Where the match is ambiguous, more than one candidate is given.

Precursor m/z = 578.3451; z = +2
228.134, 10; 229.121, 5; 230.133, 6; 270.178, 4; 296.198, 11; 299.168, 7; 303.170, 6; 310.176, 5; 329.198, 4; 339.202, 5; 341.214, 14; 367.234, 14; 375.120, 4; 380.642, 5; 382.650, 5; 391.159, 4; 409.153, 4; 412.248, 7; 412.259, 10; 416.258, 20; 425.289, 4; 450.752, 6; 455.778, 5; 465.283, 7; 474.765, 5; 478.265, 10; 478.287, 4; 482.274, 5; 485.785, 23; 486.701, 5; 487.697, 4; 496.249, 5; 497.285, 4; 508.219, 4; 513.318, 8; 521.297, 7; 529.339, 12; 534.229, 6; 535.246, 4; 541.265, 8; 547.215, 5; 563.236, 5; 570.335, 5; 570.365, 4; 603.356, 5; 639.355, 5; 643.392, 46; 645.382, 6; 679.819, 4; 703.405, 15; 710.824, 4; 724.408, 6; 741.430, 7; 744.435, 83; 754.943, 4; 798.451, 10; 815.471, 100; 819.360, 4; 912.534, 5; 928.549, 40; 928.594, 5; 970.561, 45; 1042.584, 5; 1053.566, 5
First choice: LNLATNLIGAR 0.99
Mods: none; Formula: C50H90N16O15; Theoretical neutral mass: 1154.6772 Da; Intensity explained: 52%; Cleavages seen: 8 of 10; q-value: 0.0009; Source protein: Heme:hemopexin-binding protein (CCNA_00639, A0A0H3C583); Position in protein: 270-280; Protein's organism: Caulobacter vibrioides
Identified fragments:
* 815.471 = y8
* 744.435 = y7
* 643.392 = y6
* 928.549 = y9
* 416.258 = y4
* 341.214 = b3
* 529.339 = y5
* 228.134 = b2
* 412.259 = b4
* 798.451 = y8-NH3
* 299.168 = internal-NLA
* 303.170 = y3
* 1042.584 = y10
* 455.778 = y9-H2O^2

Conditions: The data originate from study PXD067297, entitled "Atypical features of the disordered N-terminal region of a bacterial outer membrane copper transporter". Sampled organism(s): Caulobacter vibrioides NA1000. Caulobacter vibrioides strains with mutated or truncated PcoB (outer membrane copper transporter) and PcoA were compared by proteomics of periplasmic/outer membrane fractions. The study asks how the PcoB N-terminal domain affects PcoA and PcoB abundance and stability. Sample conditions: strain: NA1000; medium: PYE. Proteins were subjected to digestion with trypsin. These spectra were measured on timsTOF Pro.